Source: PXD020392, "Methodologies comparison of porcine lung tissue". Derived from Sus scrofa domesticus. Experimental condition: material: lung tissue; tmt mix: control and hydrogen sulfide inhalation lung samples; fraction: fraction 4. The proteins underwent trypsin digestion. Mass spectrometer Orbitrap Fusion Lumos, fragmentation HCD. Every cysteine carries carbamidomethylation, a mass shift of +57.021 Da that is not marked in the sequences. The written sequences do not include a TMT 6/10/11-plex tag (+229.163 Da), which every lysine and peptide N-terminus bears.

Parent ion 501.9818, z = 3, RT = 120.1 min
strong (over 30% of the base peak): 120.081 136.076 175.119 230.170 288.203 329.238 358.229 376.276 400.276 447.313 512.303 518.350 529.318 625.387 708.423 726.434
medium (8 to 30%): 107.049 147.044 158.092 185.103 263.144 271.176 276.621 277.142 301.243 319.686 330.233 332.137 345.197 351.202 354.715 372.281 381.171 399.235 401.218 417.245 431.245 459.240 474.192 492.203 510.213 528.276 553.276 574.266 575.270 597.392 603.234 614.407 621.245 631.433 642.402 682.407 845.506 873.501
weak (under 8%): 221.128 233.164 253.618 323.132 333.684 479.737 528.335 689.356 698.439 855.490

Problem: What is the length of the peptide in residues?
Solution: It has 10 residues.

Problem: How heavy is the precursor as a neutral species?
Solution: 1502.924 Da, which is the difference m/z − 1.00728 multiplied by 3.

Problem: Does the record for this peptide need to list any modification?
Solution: No, none.

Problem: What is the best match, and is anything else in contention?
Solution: QPGLTFIAAK
How sure: 0.99

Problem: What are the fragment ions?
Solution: y1+ 376.276, y2+ 447.313, y3+ 518.350, y4+ 631.433, b1+ 358.229, b3+ 512.303, b4+ 625.387, b5+ 726.434, b6+ 873.501, y4-NH3+ 614.407, b5-H2O+ 708.423, b6-H2O+ 855.490, a1+ 330.233, a4+ 597.392, a5+ 698.439, a6+ 845.506, imm. F 120.081, tag ion 230.170

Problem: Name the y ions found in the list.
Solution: y1, y2, y3 and y4.

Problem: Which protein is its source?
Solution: Cathepsin D (CTSD, P00795), residues 120 to 129 (shared; other genes: 11).

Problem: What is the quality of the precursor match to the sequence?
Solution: theoretical_mz=501.9815; error=+0.6 ppm.

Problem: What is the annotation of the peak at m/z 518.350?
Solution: m/z 518.350 is identified as y3+, representing the last 3 residues (AAK), charge 1+.